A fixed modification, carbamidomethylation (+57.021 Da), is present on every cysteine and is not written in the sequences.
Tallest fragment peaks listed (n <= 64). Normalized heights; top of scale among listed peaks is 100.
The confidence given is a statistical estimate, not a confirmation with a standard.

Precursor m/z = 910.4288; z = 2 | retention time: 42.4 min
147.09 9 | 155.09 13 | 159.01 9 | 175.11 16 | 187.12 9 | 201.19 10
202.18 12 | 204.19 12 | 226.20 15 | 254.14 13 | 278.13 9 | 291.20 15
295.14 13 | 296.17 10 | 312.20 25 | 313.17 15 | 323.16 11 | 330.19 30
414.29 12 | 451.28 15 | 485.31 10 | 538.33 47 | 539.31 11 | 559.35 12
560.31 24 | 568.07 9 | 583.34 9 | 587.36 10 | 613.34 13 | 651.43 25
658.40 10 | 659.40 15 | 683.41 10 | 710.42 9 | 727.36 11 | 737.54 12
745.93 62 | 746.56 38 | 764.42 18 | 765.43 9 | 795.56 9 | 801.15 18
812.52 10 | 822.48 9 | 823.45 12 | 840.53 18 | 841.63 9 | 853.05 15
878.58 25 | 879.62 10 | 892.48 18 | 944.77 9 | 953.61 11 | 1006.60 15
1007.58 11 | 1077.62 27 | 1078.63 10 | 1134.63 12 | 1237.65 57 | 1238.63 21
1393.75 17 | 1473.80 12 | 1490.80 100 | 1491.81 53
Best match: NSQPGVCAQNLLSCSGK [0.99]
PTMs: only the fixed ones
Chemical formula: C72H122N24O27S2
Monoisotopic mass: 1818.8353 Da
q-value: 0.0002
Measured neutral mass: 1818.843 Da
Fragment matches:
* 147.09 = y1
* 204.19 = y2
* 291.20 = y3
* 451.28 = y4
* 538.33 = y5
* 651.43 = y6
* 764.42 = y7
* 878.58 = y8
* 1006.60 = y9
* 1077.62 = y10
* 1237.65 = y11
* 1393.75 = y13
* 1490.80 = y14
* 745.93 = y14^2
* 202.18 = b2
* 330.19 = b3
* 583.34 = b6
* 1473.80 = y14-NH3
* 312.20 = b3-H2O
* 539.31 = y5+i
* 765.43 = y7+i
* 879.62 = y8+i
* 1007.58 = y9+i
* 1078.63 = y10+i
* 1238.63 = y11+i
* 1491.81 = y14+i

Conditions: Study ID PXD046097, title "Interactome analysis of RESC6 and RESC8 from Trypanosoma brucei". Species: Trypanosoma brucei. Recorded for this sample: strain: procyclic form 29-13; material: mitochondrial extract; extract: streptavidin pulldown of biotinylated proteins; genotype: RESC8-TurboID, RESC14 RNAi. The protein sample was treated with trypsin for digestion. MS/MS on Orbitrap Fusion Lumos, fragmentation by HCD. Fragment tolerance: 0.5 m/z.